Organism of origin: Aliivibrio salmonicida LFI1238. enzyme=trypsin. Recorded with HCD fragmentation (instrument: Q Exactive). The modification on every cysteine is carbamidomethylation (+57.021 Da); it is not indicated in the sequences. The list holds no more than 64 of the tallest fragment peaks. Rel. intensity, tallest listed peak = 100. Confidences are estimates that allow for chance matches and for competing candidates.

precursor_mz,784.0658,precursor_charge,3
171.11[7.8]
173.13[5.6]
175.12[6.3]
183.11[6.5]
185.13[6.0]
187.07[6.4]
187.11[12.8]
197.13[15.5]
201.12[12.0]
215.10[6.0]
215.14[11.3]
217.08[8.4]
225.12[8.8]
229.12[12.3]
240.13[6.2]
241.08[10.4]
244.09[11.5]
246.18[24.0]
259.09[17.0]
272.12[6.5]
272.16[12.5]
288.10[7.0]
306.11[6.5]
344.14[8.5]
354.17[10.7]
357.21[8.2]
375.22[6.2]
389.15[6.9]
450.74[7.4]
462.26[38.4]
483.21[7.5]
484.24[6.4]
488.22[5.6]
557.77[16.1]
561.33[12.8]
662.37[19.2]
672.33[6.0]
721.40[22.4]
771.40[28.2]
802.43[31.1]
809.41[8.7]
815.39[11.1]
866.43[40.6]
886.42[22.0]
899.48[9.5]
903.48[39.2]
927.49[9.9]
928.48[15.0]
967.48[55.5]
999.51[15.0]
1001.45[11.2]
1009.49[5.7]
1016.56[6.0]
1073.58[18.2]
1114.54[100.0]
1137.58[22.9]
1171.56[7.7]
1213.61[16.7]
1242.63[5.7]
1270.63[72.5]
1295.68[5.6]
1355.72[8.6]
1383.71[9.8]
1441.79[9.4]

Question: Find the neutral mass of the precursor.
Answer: The calculation (m/z − 1.00728) × 3 returns 2349.176 Da.

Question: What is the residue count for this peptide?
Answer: Residue count: 22.

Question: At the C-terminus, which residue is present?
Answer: Lysine (K).

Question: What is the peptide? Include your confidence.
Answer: LDDVRESLADVGITGM[Oxidation]TVSEVK
Chance of being right: 99%

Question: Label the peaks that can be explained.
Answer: 171.11 internal-GI, 185.13 internal-LA, 187.07 internal-AD, 187.11 internal-VS, 197.13 internal-IT-H2O, 201.12 a2, 215.10 internal-DV, 215.14 internal-IT, 217.08 internal-ES, 229.12 b2, 246.18 y2, 272.12 internal-DVG, 272.16 y5-H2O^2, 288.10 internal-TGM[Oxidation]-H2O, 306.11 internal-TGM[Oxidation], 344.14 b3, 357.21 y3-H2O, 375.22 y3, 462.26 y4, 484.24 y9^2, 557.77 b10^2, 561.33 y5, 662.37 y6, 771.40 b15^2, 802.43 y8-CH4SO, 809.41 y7, 815.39 b7, 866.43 y8, 886.42 b17-H2O^2, 903.48 y9-CH4SO, 928.48 b8, 967.48 y9, 999.51 b9, 1016.56 y10-CH4SO, 1073.58 y11-CH4SO, 1114.54 b10, 1137.58 y11, 1213.61 b11, 1242.63 a12, 1270.63 b12, 1355.72 a13, 1383.71 b13

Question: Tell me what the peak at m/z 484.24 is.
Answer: m/z 484.24 is identified as y9^2, representing the last 9 residues (TGMTVSEVK), charge 2+.

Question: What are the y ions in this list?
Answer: y2, y3, y4, y5, y6, y7, y8, y9 and y11.